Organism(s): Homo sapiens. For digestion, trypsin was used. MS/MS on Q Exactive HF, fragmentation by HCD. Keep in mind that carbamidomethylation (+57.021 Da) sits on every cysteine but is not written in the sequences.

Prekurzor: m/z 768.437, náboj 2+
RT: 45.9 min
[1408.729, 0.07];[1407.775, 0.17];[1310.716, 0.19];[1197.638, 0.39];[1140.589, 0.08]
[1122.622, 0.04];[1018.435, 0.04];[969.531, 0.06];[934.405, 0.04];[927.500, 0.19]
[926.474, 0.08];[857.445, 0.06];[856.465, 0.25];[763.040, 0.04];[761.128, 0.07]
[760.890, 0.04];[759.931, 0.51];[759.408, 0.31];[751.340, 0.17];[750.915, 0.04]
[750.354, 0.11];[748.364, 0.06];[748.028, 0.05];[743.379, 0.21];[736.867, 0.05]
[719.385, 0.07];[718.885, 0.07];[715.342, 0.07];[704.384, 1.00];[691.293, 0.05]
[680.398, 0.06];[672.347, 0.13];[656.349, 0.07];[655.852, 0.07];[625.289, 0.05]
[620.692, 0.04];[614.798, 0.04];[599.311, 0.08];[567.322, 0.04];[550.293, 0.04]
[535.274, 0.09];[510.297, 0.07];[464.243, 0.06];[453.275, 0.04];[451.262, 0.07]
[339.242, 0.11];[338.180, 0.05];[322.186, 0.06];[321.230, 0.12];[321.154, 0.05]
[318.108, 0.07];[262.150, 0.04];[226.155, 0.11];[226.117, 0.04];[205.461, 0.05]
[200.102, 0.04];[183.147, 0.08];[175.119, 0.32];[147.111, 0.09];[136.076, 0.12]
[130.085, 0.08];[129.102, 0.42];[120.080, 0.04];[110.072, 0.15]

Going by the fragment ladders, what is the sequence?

The uncharged mass of the precursor at m/z 768.437 (2+) is 1534.859 Da.

y series, read from the C-terminus, beginning at water plus a proton (19.018):
y1 175.119: +156.101 = R
y? 464.243: +289.124 = a stretch of undetermined residues
y? 535.274: +71.031 = A
y? 672.347: +137.073 = H
y? 743.379: +71.032 = A
y? 856.465: +113.086 = L/I
y? 969.531: +113.066 = L/I
y? 1310.716: +341.185 = a stretch of undetermined residues
y? 1407.775: +97.059 = P
From: last y ion; to: whole peptide (MH+); difference: 128.09 = K

We read the b series from the N-terminus, starting from a proton (1.007):
b2 226.155: +225.148 = a gap that could be K + P
b3 339.242: +113.087 = L/I
b? 453.275: +114.033 = maybe N, or G + G
b? 567.322: +114.047 = N
b? 680.398: +113.076 = L/I

Together the steps give KPL{114.033}NLLAHA{289.124}R, with each open stretch written as its mass. Each L may be isoleucine.

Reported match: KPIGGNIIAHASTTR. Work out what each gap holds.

Gap 114.033 -> GG (114.043)
Gap 289.124 -> STT (289.127)
Its calculated mass is 1534.858 Da, and the precursor gives 1534.859.

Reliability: 99%
Annotation: 175.119 = y(1), 464.243 = y(4), 535.274 = y(5), 672.347 = y(6), 743.379 = y(7), 856.465 = y(8), 969.531 = y(9), 1197.638 = y(12), 599.311 = y(12)^2+, 1310.716 = y(13), 655.852 = y(13)^2+, 1407.775 = y(14), 704.384 = y(14)^2+, 226.155 = b(2), 339.242 = b(3), 453.275 = b(5), 567.322 = b(6), 680.398 = b(7), 1122.622 = y(11)-H2O, 321.230 = b(3)-H2O, 550.293 = b(6)-NH3, 759.931 = precursor-NH3^2+, 322.186 = int. IAH, 110.072 = H immonium, 656.349 = y(13)^2+ isotope